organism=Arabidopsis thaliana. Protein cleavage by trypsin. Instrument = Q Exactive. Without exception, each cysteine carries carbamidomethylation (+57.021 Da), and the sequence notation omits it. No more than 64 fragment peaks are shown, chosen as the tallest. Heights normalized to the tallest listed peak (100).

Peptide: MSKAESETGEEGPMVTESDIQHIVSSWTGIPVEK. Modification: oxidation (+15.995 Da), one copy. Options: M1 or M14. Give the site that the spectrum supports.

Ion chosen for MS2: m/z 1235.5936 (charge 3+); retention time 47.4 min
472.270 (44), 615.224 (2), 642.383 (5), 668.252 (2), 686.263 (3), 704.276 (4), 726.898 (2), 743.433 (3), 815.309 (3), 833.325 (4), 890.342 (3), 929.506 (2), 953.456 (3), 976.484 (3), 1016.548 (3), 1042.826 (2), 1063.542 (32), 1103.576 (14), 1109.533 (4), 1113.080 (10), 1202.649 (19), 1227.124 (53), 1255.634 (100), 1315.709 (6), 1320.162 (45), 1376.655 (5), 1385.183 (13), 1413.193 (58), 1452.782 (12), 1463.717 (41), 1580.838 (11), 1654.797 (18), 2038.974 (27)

The assignment to M1 agrees with y22++ at 1227.124, y23++ at 1255.634 and y26++ at 1413.193, while the assignment to M14 does not. The residue carrying it is M1: M[+15.9949]SKAESETGEEGPMVTESDIQHIVSSWTGIPVEK.

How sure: probable, 90%
Interpreted peaks: {"y6+": 642.383, "y7+": 743.433, "y8+": 929.506, "y9+": 1016.548, "y10+": 1103.576, "y11+": 1202.649, "y12+": 1315.709, "y13+": 1452.782, "y13++": 726.898, "y14+": 1580.838, "y19++": 1063.542, "y20++": 1113.080, "y22++": 1227.124, "y23++": 1255.634, "y24++": 1320.162, "y26++": 1413.193, "y27++": 1463.717}